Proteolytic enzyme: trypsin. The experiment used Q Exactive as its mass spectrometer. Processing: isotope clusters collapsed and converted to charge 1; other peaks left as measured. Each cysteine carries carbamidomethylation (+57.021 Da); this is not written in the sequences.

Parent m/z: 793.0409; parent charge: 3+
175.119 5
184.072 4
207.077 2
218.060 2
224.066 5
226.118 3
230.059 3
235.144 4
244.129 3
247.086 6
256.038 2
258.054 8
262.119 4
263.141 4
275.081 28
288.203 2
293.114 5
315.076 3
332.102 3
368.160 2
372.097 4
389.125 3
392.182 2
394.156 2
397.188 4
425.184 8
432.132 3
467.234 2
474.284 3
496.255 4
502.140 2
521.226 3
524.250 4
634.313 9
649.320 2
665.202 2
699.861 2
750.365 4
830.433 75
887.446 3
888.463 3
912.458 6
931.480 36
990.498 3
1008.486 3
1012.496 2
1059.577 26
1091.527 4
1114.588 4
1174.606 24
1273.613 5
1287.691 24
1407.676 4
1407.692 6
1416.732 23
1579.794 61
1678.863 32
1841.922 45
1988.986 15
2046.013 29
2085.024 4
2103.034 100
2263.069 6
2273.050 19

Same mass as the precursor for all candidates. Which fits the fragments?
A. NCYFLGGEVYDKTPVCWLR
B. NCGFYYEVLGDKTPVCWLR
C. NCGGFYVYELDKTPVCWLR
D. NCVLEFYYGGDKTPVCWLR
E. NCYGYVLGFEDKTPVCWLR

It is C, NCGGFYVYELDKTPVCWLR. b and y ions with a match: 11 for A, 13 for B, 20 for C, 11 for D and 11 for E.

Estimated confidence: 99%
Ion assignments: {"175.12": "y1", "288.20": "y2", "474.28": "y3", "634.31": "y4", "830.43": "y6", "931.48": "y7", "1059.58": "y8", "1174.61": "y9", "1287.69": "y10", "1416.73": "y11", "1579.79": "y12", "1678.86": "y13", "1841.92": "y14", "1988.99": "y15", "2046.01": "y16", "2103.03": "y17", "2263.07": "y18", "275.08": "b2", "332.10": "b3", "389.13": "b4", "699.86": "y11-18(2+)", "912.46": "y14-18(2+)", "2085.02": "y17-18", "258.05": "b2-17", "315.08": "b3-17", "372.10": "b4-17", "247.09": "a2", "218.06": "internal-CG", "235.14": "internal-YV-28", "244.13": "internal-DK", "262.12": "internal-GGF", "263.14": "internal-YV", "293.11": "internal-YE", "368.16": "internal-GFY", "392.18": "internal-VYE", "425.18": "internal-GGFY", "521.23": "internal-YELD"}